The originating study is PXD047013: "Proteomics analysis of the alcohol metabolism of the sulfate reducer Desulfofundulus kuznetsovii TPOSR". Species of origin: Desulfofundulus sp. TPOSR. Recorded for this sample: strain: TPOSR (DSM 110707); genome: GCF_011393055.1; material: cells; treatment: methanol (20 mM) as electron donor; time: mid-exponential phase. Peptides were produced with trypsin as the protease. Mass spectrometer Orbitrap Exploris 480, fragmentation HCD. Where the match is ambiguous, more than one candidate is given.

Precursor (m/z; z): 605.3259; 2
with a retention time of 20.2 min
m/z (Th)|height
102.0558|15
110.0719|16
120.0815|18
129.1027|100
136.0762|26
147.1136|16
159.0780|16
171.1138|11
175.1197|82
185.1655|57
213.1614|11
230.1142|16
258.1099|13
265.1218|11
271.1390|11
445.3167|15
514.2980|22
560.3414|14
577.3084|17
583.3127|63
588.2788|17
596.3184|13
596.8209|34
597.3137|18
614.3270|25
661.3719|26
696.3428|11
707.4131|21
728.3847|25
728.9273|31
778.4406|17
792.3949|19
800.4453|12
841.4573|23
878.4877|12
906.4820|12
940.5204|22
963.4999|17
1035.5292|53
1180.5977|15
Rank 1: TGAYRFPIER
Estimated probability: 75%
Other possibilities: TGAYRFPLER (prob. 20%)
These differ only by I and L, which have the same mass.
Precursor neutral mass: 1208.637 Da
Peak annotations (best match): E immonium 102.0558 | F immonium 120.0815 | Y immonium 136.0762 | b2 159.0780 | y1 175.1197 | b3 230.1142 | y4 514.2980 | prec-H2O(2+) 596.3184 | prec-NH3(2+) 596.8209 | y5 661.3719 | b6 696.3428 | y6-NH3 800.4453 | a8 878.4877 | b8 906.4820 | y7-NH3 963.4999 | b9 1035.5292